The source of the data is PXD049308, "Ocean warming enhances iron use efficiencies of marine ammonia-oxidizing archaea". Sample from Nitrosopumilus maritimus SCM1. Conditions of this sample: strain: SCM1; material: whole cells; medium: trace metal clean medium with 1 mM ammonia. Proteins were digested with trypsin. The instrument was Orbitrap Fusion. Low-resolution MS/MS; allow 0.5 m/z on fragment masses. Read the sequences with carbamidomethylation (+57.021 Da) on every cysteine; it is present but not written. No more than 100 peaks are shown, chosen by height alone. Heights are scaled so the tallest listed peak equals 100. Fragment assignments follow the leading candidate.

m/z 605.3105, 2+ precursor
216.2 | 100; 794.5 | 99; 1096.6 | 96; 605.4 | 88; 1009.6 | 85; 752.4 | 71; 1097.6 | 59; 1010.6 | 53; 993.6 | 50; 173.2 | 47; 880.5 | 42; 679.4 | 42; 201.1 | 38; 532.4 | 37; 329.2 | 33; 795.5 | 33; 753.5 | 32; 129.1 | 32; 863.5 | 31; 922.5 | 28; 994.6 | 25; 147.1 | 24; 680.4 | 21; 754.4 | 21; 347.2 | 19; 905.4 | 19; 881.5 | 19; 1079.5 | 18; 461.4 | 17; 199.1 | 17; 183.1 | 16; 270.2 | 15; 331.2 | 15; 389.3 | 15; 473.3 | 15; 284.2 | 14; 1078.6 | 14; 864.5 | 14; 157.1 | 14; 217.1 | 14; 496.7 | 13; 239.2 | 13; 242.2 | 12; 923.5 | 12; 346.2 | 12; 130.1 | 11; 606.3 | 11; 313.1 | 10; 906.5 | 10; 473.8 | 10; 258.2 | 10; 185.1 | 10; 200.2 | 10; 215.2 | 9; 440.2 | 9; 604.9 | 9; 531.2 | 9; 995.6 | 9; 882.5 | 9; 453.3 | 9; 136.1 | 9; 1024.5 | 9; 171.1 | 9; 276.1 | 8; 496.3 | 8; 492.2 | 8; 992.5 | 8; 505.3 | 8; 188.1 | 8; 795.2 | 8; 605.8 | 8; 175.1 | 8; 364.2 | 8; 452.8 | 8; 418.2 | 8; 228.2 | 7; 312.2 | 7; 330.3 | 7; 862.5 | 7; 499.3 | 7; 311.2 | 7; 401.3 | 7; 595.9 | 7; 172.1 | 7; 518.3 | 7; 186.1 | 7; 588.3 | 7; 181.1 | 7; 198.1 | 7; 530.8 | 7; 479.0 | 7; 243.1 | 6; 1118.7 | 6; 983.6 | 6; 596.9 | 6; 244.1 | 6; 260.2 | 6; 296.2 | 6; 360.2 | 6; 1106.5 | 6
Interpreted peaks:
* 129.1 = y1-H2O
* 147.1 = y1
* 173.2 = a2
* 183.1 = b2-H2O
* 201.1 = b2
* 242.2 = y2-H2O
* 270.2 = b3-H2O
* 347.2 = y3
* 452.8 = y8-H2O++
* 461.4 = y4
* 505.3 = y9++
* 531.2 = b5
* 532.4 = y5
* 679.4 = y6
* 680.4 = y6 13C
* 794.5 = y7
* 863.5 = b8
* 864.5 = b8 13C
* 905.4 = y8-NH3
* 906.5 = y8-NH3 13C
* 922.5 = y8
* 923.5 = y8 13C
* 992.5 = y9-NH3
* 1009.6 = y9
* 1010.6 = y9 13C
* 1078.6 = y10-H2O
* 1079.5 = y10-NH3
* 1096.6 = y10
* 1097.6 = y10 13C
Best hit: ISSQDFANSLK
Match confidence: 99%
Alternative assignments: -
Molecular formula: C52H84N14O19 | Calculated monoisotopic mass: 1208.6037 Da | Precursor mass error: +2.3 ppm | Bond coverage: 9 of 10